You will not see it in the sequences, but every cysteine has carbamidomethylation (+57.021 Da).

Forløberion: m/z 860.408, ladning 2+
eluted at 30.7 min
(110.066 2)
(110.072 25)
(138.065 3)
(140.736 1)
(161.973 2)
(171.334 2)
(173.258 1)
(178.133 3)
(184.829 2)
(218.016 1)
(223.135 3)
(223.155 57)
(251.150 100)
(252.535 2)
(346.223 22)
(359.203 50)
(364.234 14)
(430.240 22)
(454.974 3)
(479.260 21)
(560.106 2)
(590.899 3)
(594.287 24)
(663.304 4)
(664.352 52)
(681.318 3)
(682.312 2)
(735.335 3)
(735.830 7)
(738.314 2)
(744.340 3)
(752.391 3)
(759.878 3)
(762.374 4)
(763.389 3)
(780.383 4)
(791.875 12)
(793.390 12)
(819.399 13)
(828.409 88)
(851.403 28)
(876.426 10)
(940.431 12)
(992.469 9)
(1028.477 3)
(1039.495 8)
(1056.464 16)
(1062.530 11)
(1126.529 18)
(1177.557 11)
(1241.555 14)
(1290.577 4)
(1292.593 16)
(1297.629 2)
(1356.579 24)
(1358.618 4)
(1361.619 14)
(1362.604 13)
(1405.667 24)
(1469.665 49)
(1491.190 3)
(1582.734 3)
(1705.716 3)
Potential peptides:
* HLLDDSVM[Oxidation]EPHAPSR: very strong
Modifications: oxidation on M8
Molecular formula: C72H114N22O25S
Calculated monoisotopic mass: 1718.8046 Da
Bond coverage: 11 of 14
Protein's organism: Homo sapiens
Peak identities:
110.07 → imm H
223.16 → a2
251.15 → b2
346.22 → b3-H2O
359.20 → y3
364.23 → b3
430.24 → y4
479.26 → b4
594.29 → b5
663.30 → b6-H2O
664.35 → y6
681.32 → b6
735.34 → y13(2+)
752.39 → a7
759.88 → y14-CH4SO(2+)
762.37 → b7-H2O
780.38 → b7
791.88 → y14(2+)
793.39 → y7
828.41 → precursor-CH4SO(2+)
851.40 → precursor-H2O(2+)
876.43 → y8-CH4SO
940.43 → y8
992.47 → b9-CH4SO
1039.50 → y9
1056.46 → b9
1062.53 → y10-CH4SO
1126.53 → y10
1177.56 → y11-CH4SO
1241.56 → y11
1290.58 → b11
1356.58 → y12
1361.62 → b12
1405.67 → y13-CH4SO
1469.67 → y13

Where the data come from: Taxonomy: Homo sapiens. Proteolytic enzyme: trypsin. Fragmentation: HCD.